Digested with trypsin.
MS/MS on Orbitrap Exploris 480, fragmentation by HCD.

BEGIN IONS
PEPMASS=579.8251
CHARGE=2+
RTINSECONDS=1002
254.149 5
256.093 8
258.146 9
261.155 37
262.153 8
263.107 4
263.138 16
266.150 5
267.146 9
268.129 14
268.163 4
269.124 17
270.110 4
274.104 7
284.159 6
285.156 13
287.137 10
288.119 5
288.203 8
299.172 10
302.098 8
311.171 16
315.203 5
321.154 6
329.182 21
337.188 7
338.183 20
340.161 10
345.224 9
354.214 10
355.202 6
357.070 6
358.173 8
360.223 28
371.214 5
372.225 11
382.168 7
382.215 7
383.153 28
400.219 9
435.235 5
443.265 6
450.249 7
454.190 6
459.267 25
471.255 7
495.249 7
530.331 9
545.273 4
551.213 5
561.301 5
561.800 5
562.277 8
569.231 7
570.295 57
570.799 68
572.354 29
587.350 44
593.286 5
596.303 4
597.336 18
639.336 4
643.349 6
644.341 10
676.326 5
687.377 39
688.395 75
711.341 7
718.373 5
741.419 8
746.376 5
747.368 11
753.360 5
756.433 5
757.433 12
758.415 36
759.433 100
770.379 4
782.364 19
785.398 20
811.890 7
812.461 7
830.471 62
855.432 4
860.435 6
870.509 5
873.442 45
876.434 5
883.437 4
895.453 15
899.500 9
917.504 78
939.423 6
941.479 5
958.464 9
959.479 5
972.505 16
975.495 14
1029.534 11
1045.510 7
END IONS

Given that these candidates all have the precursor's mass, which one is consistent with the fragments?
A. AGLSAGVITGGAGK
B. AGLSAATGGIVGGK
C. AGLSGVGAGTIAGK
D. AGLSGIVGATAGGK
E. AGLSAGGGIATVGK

The answer is B, AGLSAATGGIVGGK.

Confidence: 99%
Fragment matches: 759.433 = y9, 917.504 = y11, 688.395 = y8, 830.471 = y10, 587.350 = y7, 261.155 = y3, 360.223 = y4, 329.182 = b4, 311.171 = b4-H2O, 372.225 = a5, 287.137 = int. ATGG, 899.500 = y11-H2O, 258.146 = int. GLS, 400.219 = b5, 530.331 = y6, 741.419 = y9-H2O, 471.255 = b6, 812.461 = y10-H2O, 450.249 = y11-H2O(2+), 371.214 = y9-H2O(2+)